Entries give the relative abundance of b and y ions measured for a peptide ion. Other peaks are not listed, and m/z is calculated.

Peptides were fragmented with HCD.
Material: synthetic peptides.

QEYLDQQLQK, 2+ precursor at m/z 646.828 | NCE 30
BEGIN PEAKS
pk 147.113 43 <y1>,
pk 258.108 45 <b2>,
pk 275.171 31 <y2>,
pk 388.255 28 <y3>,
pk 421.172 16 <b3>,
pk 436.745 4 <y7++>,
pk 516.314 18 <y4>,
pk 518.277 6 <y8++>,
pk 644.373 48 <y5>,
pk 759.400 100 <y6>,
pk 872.484 53 <y7>,
pk 1035.547 79 <y8>,
pk 1164.589 7 <y9>
END PEAKS

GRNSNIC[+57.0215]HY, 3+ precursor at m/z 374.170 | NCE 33
BEGIN PEAKS
pk 182.081 28 <y1>,
pk 214.130 31 <b2>,
pk 319.140 100 <y2>,
pk 328.173 22 <b3>,
pk 415.205 76 <b4>,
pk 479.171 68 <y3>,
pk 529.248 73 <b5>
END PEAKS

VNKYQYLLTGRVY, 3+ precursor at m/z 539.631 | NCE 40
BEGIN PEAKS
pk 182.081 5 <y1>,
pk 214.119 6 <b2>,
pk 281.150 5 <y2>,
pk 317.171 1 <b5++>,
pk 342.214 6 <b3>,
pk 354.706 1 <y6++>,
pk 398.703 1 <b6++>,
pk 437.251 3 <y3>,
pk 494.272 37 <y4>,
pk 505.277 10 <b4>,
pk 595.320 100 <y5>,
pk 633.336 10 <b5>,
pk 702.388 1 <y11++>,
pk 708.404 81 <y6>,
pk 796.399 8 <b6>,
pk 821.488 15 <y7>,
pk 909.483 2 <b7>,
pk 984.551 8 <y8>,
pk 1112.610 7 <y9>,
pk 1275.673 5 <y10>
END PEAKS

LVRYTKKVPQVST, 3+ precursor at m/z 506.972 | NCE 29
BEGIN PEAKS
pk 120.066 35 <y1>,
pk 207.098 44 <y2>,
pk 213.160 1 <b2>,
pk 306.166 1 <y3>,
pk 369.261 3 <b3>,
pk 381.237 1 <b6++>,
pk 445.285 10 <b7++>,
pk 494.819 26 <b8++>,
pk 531.277 6 <y5>,
pk 543.345 4 <b9++>,
pk 607.374 69 <b10++>,
pk 633.372 7 <b5>,
pk 656.909 100 <b11++>,
pk 700.425 31 <b12++>,
pk 703.412 1 <y12++>,
pk 758.441 1 <y7>,
pk 761.467 8 <b6>,
pk 889.562 3 <b7>,
pk 988.630 10 <b8>
END PEAKS

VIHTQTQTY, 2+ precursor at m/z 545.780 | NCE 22
BEGIN PEAKS
pk 182.081 75 <y1>,
pk 283.129 100 <y2>,
pk 350.219 13 <b3>,
pk 455.243 31 <b8++>,
pk 808.431 27 <b7>,
pk 909.479 20 <b8>
END PEAKS